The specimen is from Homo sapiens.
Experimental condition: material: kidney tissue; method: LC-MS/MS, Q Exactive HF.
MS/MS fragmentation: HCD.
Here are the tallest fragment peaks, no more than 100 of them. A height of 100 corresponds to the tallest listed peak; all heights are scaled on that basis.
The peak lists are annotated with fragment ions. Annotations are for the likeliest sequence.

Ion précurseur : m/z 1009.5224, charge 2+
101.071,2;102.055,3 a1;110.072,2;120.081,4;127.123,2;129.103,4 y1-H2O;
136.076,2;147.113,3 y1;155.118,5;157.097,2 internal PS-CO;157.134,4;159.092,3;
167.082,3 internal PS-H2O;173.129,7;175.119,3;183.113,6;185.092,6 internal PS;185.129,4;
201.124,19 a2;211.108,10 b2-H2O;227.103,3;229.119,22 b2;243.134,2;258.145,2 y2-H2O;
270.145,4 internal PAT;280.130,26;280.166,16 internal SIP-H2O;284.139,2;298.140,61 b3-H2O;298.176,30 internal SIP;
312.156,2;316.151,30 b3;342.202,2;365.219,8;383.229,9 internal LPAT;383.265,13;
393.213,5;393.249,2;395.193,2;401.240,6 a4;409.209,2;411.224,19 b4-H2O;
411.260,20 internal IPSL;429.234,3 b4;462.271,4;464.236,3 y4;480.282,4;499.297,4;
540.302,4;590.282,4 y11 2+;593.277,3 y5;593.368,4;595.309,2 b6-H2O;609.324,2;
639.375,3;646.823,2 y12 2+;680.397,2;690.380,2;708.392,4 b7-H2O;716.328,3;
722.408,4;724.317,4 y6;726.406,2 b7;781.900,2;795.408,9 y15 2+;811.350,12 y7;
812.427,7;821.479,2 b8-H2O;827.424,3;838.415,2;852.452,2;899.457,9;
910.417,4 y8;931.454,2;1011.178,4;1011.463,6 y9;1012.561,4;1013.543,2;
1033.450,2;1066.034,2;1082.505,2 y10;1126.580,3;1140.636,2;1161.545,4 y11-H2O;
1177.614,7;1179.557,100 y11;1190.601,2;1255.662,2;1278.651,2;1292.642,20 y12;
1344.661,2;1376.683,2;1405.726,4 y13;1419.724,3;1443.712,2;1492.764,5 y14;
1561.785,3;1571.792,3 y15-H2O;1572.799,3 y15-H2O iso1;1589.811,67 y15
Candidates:
1) Q[+0.9840]VSIPSLLPATVSMETSEK (confidence 99%)
Modified residues: deamidation on Q1 | Formula: C87H148N20O32S | Bond coverage: 15 of 18 | Protein match: Liprin-beta-1 (PPFIBP1, Q86W92) | Location: 406-424 | Precursor neutral mass: 2017.030 Da | Order not shown by the fragments: Q1-V2, T16-E18